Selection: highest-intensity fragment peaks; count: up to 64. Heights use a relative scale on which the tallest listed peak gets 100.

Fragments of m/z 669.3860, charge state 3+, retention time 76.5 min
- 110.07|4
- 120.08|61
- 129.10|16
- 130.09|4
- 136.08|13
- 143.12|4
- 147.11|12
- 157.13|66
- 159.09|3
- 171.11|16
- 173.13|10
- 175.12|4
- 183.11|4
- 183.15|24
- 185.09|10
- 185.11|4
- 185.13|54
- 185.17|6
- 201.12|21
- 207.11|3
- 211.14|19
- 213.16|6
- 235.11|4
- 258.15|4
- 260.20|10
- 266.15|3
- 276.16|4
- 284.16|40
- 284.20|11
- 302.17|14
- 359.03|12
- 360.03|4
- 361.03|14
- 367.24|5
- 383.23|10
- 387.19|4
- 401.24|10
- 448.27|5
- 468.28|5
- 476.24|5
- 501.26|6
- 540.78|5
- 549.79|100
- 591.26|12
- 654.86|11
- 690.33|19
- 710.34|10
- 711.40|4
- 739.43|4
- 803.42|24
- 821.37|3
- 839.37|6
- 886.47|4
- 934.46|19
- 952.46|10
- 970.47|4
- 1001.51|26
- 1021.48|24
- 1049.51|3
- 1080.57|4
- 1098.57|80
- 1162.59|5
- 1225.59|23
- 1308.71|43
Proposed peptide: AIVTTVIPIPPEEEKELK
Reliability: good, 90%
Modifications: none; Molecular formula: C92H156N20O29; Calculated monoisotopic mass: 2005.1347 Da; Error: +0.7 ppm; Share of listed intensity explained: 64%; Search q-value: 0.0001; Protein: ATP synthase subunit O, mitochondrial (LOC101244808, A0A3Q7EIY6); Protein positions: 165-182; Residues whose order the peaks leave open: A1-I2, T4-V6, P8-I9, P11-E16
Fragment assignments:
y_1-H2O 129.10
y_1-NH3 130.09
y_1 147.11
a_2 157.13
int VT-CO 173.13
int VT-H2O 183.11
int IP-CO 183.15
b_2 185.13
int IV-CO 185.17
int VT 201.12
int IP 211.14
int IV 213.16
int EK 258.15
y_2 260.20
int VTT-H2O 284.16
b_3 284.20
int VTT 302.17
b_4-H2O 367.24
int VTTV 401.24
b_5-H2O 468.28
y_8²⁺ 501.26
y_9-H2O²⁺ 540.78
y_9²⁺ 549.79
y_11²⁺ 654.86
int PPEEEK 710.34
y_12²⁺ 711.40
y_8 1001.51
y_9 1098.57
y_11 1308.71
Another precursor seems to contribute: IGFSMIVDAEEK, 2+, precursor 669.83. Ions: b_2 171.11, y_2 276.16, y_4 476.24, y_5 591.26, y_6 690.33, y_7 803.42, y_8 934.46, y_9 1021.48

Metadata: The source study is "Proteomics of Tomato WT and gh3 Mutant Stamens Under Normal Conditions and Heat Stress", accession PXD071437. The sample originates from Solanum lycopersicum. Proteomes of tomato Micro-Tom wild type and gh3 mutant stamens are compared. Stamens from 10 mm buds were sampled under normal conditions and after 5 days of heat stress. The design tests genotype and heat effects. The sample: strain: Micro-Tom; material: stamens from 10 mm floral buds. The proteins had been digested by trypsin. Source instrument: Q Exactive.